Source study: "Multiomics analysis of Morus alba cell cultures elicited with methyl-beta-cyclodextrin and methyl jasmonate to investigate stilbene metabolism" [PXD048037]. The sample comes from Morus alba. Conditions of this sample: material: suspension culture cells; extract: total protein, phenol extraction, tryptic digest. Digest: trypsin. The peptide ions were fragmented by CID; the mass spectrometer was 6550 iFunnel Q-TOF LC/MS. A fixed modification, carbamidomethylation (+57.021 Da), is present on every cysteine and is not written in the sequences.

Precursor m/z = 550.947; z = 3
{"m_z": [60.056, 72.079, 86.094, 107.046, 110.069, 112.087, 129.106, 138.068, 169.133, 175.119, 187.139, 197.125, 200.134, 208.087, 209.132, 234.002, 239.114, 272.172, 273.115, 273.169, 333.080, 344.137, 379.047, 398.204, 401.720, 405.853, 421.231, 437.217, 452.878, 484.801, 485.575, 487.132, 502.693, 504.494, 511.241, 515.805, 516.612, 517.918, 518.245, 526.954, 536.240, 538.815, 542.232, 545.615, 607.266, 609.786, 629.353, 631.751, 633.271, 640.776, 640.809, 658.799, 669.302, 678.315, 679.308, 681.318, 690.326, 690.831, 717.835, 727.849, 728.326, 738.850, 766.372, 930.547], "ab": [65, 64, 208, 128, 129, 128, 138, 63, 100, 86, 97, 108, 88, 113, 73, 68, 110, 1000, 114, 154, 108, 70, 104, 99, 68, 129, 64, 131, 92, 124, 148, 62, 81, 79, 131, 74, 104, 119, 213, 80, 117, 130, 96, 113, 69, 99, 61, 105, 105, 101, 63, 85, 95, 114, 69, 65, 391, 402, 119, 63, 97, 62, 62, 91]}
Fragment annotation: 72.079 imm(V), 110.069 imm(H), 112.087 imm(R-NH3), 169.133 a2, 175.119 y1, 197.125 b2, 272.172 y2, 517.918 y14³⁺, 609.786 y11²⁺, 669.302 y12-H2O²⁺, 678.315 y12²⁺, 681.318 b13-H2O²⁺, 690.326 b13²⁺, 690.831 b13²⁺ 13C, 727.849 y13²⁺, 738.850 b14²⁺
Potential peptides:
#1 VPVHTFGFGANHDPR (prob. 0.90)
PTMs: none
Elemental formula: C75H107N23O20
Calculated monoisotopic mass: 1649.8063 Da
Bond coverage: 6 of 14
From protein: VWFA domain-containing protein (L484_023908, W9R5A0)